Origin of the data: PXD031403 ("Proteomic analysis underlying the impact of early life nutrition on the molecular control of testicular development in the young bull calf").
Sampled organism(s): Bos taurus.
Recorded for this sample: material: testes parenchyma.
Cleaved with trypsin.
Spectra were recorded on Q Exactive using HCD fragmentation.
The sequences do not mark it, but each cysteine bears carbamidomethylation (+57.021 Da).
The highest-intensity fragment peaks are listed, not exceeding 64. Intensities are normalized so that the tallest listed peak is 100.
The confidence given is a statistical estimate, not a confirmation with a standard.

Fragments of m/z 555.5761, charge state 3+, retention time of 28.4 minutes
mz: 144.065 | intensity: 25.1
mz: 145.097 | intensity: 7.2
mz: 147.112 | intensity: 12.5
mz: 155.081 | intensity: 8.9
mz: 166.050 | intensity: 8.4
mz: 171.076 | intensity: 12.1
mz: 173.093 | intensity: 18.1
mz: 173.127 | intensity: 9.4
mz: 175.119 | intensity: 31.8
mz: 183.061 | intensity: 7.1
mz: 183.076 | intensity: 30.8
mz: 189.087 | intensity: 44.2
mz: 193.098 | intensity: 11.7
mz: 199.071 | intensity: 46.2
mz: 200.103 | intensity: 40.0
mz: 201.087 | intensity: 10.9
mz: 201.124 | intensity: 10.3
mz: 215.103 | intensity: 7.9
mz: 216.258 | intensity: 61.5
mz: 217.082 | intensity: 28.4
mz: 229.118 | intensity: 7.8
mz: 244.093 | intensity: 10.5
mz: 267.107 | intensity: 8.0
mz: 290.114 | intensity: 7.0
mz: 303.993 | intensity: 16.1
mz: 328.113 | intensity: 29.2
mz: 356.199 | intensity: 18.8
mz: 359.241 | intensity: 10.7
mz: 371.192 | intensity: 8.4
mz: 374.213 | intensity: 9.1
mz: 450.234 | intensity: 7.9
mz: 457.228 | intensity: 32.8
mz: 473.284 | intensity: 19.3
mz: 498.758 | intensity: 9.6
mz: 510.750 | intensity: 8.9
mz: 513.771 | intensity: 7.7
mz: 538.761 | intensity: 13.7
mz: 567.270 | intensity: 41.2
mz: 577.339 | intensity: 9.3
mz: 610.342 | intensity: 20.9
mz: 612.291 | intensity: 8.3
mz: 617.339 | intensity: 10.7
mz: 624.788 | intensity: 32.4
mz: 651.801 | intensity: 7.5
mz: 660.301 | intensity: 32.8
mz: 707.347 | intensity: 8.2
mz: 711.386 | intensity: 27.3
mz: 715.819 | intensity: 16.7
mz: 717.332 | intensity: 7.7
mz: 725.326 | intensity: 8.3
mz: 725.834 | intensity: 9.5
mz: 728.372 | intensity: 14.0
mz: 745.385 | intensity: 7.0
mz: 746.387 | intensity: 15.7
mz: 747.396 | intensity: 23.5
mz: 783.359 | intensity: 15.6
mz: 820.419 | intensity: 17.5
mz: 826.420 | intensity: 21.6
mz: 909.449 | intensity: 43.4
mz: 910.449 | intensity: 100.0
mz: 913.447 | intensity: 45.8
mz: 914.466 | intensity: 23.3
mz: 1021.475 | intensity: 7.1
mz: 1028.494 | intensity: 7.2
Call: DTEADGYSDTHNALR
Confidence: almost certain
Modified residues: none | Calculated monoisotopic mass: 1663.7074 Da | Mass error: -0.6 ppm | From protein: Nucleoporin 210 (NUP210, F1MPW7) | Observed mass: 1663.706 Da | Residues the ladder does not order: D1-T2, A13-L14
Labelled peaks:
199.07	b(2)-H2O
913.45	y(8)
189.09	a(2)
567.27	y(10)++
457.23	y(8)++
660.30	y(12)++
624.79	y(11)++
175.12	y(1)
183.08	int. EA-H2O
328.11	b(3)-H2O
217.08	b(2)
711.39	y(6)
826.42	y(7)
610.34	y(5)
473.28	y(4)
356.20	y(6)++
173.09	int. EA-CO
715.82	y(13)-H2O++
538.76	y(9)++
201.09	int. EA
359.24	y(3)
244.09	int. ADG